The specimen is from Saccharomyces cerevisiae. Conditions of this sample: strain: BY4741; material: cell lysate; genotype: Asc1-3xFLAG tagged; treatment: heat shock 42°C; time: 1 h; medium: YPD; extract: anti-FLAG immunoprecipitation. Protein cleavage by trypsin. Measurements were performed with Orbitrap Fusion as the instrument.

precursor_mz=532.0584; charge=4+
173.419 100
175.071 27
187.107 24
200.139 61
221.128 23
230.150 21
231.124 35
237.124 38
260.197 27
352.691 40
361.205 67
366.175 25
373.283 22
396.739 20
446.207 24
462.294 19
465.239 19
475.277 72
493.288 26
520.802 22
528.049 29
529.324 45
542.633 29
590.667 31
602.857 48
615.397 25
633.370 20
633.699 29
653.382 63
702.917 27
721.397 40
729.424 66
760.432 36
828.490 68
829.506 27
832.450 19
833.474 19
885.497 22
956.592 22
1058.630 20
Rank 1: NLKHIDVTFTKVNNQLIK
Match probability: 0.99
Lower-ranked matches: -
Formula: C96H161N27O27; Monoisotopic mass: 2124.2055 Da; Bonds covered: 13 of 17; Residues whose order the peaks leave open: N1-L2, N13-Q15, I17-K18
Fragment assignments: {"a2": 200.139, "TK internal": 230.150, "y2": 260.197, "b6-NH3^2": 352.691, "b6^2": 361.205, "HID internal": 366.175, "y3": 373.283, "b4-H2O": 475.277, "b4": 493.288, "y9-NH3^2": 520.802, "y9^2": 529.324, "y15^3": 590.667, "y10^2": 602.857, "y16^3": 633.370, "y16^3 isotope": 633.699, "y11^2": 653.382, "y12^2": 702.917, "b6": 721.397, "y6": 729.424, "y13^2": 760.432, "y7": 828.490, "y15^2": 885.497, "y8": 956.592}